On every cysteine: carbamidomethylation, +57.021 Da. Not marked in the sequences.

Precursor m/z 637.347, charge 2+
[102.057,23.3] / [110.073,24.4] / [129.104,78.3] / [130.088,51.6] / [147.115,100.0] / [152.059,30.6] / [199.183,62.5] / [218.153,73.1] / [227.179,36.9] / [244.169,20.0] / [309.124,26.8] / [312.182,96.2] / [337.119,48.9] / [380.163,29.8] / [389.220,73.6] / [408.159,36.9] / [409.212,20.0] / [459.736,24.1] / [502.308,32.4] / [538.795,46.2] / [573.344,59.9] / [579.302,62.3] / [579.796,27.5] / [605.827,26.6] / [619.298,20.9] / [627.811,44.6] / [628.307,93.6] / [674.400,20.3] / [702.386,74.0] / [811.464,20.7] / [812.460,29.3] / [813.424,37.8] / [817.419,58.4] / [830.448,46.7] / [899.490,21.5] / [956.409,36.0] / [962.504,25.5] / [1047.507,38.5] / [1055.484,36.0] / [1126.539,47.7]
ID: IIETPVHGDHR
How sure: 90%
PTMs: none | Chemical formula: C55H88N18O17 | Calculated monoisotopic mass: 1272.6575 Da | Order taken from the database: P5-D9, H10-R11
Assignments: 312.182 [y2+], 817.419 [y7+], 409.212 [y7++], 459.736 [y8++], 1047.507 [y9+], 227.179 [b2+], 962.504 [b9+], 199.183 [a2+], 102.057 [E immonium], 110.073 [H immonium]

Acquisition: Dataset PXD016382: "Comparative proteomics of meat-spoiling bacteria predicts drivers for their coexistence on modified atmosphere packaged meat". Digestion of the proteins employed trypsin. How were the spectra acquired? On Q Exactive HF-X, using HCD.